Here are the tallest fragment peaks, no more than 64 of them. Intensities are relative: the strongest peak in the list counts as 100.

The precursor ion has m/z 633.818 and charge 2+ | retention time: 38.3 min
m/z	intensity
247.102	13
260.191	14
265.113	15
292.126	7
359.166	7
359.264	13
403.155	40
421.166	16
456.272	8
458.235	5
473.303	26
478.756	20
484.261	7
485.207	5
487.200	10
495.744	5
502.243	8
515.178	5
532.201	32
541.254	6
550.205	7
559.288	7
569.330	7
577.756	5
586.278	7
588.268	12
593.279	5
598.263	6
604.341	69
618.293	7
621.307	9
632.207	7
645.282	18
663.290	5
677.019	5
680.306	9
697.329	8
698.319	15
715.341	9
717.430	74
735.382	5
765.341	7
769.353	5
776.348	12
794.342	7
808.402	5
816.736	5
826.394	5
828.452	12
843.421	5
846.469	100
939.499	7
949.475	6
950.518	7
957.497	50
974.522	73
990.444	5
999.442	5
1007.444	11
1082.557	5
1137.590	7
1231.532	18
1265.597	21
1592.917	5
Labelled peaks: 260.19 = y2; 359.26 = y3; 473.30 = y4; 604.34 = y5; 717.43 = y6; 846.47 = y7; 974.52 = y8; 1137.59 = y9; 421.17 = b3; 550.21 = b4; 663.29 = b5; 794.34 = b6; 1007.44 = b8; 456.27 = y4-NH3; 828.45 = y7-H2O; 957.50 = y8-NH3; 478.76 = y8-H2O 2+; 403.16 = b3-H2O; 532.20 = b4-H2O; 645.28 = b5-H2O; 265.11 = a2; 292.13 = YQ internal; 359.17 = LMN internal; 458.24 = LMNV internal
Proposed peptide: EYQELMNVKL
Probability correct: 99%
Chemical formula: C56H91N13O18S
Theoretical neutral mass: 1265.6326 Da
Share of listed intensity explained: 68%
Order taken from the database: K9-L10

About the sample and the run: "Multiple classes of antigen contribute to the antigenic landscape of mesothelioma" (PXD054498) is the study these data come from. The sample was prepared from Homo sapiens. Experimental condition: material: pleural effusion cells; clinical group: epithelioid malignant pleural mesothelioma; extract: HLA class I peptides (W6/32 immunoprecipitation). Data were acquired on peptides that had not been treated with a protease. MS/MS acquired on Bruker Daltonics timsTOF series.